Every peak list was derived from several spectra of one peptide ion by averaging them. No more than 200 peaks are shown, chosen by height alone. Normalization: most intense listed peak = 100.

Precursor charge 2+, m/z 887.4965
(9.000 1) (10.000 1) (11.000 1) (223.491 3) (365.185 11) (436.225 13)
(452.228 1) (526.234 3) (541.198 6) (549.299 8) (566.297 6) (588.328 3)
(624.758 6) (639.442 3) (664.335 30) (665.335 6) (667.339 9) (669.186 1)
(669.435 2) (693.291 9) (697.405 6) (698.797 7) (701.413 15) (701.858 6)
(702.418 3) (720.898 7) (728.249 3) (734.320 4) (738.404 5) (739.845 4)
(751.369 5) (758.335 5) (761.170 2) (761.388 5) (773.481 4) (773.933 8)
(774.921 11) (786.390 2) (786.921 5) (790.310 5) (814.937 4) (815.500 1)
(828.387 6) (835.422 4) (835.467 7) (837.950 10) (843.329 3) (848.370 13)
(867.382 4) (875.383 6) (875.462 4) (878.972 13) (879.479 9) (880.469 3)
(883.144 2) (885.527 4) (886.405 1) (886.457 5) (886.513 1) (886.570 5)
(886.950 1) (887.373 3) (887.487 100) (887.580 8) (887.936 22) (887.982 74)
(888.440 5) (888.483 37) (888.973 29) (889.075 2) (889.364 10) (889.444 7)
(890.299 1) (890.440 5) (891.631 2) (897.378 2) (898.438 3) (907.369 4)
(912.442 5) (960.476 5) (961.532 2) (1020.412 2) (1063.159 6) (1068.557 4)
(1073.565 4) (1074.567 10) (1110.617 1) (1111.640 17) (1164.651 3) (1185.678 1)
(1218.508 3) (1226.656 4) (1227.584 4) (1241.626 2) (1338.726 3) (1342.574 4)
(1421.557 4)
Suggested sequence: NIHALDPQAIPTTAALK (prob. 99%)
Modified residues: none | Theoretical neutral mass: 1772.9785 Da | Order not shown by the fragments: N1-I2, P11-K17
Peak identities:
887.49: parent++
887.98: parent++ isotope
888.48: parent++ 2nd isotope
664.34: b6
888.97: parent++ 3rd isotope
701.41: y7
436.23: b4
878.97: parent-NH3++
365.19: b3
879.48: parent-NH3++ isotope
549.30: b5
773.93: y15++
889.44: b8
665.34: b6 isotope
890.44: b8 isotope
761.39: b7
960.48: b9
1073.57: b10
885.53: y9
702.42: y7 isotope
1338.73: y13
1110.62: y11

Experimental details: The biological material was derived from Zea mays. These are CID spectra.